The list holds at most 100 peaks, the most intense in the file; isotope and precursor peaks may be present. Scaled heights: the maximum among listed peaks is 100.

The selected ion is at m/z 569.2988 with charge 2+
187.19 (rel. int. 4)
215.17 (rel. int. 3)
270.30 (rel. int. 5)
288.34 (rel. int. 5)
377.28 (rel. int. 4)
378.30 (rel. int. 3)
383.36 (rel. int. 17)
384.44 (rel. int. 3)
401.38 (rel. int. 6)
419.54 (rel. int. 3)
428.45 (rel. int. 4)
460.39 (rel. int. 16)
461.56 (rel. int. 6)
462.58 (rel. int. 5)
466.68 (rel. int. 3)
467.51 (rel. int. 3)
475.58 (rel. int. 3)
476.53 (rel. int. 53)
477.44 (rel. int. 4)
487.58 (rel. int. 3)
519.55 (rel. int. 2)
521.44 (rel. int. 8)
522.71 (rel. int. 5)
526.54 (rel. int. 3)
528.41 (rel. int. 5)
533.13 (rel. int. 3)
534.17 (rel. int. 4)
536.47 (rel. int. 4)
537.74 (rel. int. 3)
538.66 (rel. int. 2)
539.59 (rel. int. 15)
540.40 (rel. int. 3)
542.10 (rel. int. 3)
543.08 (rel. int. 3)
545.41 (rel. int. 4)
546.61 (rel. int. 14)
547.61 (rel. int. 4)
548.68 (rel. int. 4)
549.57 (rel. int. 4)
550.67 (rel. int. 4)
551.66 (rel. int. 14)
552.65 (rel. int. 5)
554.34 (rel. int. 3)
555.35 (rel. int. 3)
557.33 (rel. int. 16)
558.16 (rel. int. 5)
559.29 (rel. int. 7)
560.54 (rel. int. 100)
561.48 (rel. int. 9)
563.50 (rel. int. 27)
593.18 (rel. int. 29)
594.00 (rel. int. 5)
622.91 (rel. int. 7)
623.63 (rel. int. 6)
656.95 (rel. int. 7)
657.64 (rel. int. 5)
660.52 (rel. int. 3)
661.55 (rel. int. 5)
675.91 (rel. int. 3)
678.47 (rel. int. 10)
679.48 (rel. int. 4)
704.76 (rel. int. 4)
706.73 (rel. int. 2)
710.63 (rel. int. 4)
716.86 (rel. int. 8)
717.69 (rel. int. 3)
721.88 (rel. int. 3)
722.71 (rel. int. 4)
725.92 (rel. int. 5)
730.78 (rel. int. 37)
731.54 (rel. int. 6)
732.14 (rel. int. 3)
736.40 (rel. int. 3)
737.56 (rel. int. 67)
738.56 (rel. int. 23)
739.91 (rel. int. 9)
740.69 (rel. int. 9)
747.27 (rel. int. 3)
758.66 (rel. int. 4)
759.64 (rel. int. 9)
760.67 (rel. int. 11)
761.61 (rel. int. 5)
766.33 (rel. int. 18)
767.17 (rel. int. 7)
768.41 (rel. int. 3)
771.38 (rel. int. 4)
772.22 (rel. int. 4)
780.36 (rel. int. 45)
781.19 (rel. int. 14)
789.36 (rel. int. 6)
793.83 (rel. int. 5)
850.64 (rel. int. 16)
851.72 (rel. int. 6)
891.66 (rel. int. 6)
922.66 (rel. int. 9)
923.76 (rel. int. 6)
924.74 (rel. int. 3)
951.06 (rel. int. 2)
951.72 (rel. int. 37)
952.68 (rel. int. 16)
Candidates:
1. SVTIYNPSTR | 90%
PTMs: none
Chemical formula: C49H80N14O17
Monoisotopic mass: 1136.5826 Da
Mass error: +0.4 ppm
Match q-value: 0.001
Source protein: NADP-dependent glyceraldehyde-3-phosphate dehydrogenase (SELMODRAFT_270375, D8QWI7)
Order not fixed by the main ion series: S1-V2, Y5-N6, P7-R10
Peak annotations: 187.19 is b(2), 270.30 is b(3)-H2O, 288.34 is b(3), 383.36 is b(4)-H2O, 384.44 is b(4)-H2O isotope, 401.38 is b(4), 460.39 is y(4), 461.56 is y(4) isotope, 476.53 is y(8)++, 560.54 is precursor-H2O++, 660.52 is b(6)-H2O, 661.55 is b(6)-NH3, 678.47 is b(6), 679.48 is b(6) isotope, 737.56 is y(6), 738.56 is y(6) isotope, 850.64 is y(7), 851.72 is y(7) isotope, 951.72 is y(8), 952.68 is y(8) isotope

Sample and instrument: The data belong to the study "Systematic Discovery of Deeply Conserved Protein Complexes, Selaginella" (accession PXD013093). Species: Selaginella moellendorffii. Conditions of this sample: run type: fraction series; material: green tissue; extract: native protein extract, size exclusion chromatography; fraction: SEC fraction 20. Proteolysis: trypsin. Measured on Orbitrap Fusion Lumos. The fragment scans are low resolution (about ±0.5 m/z).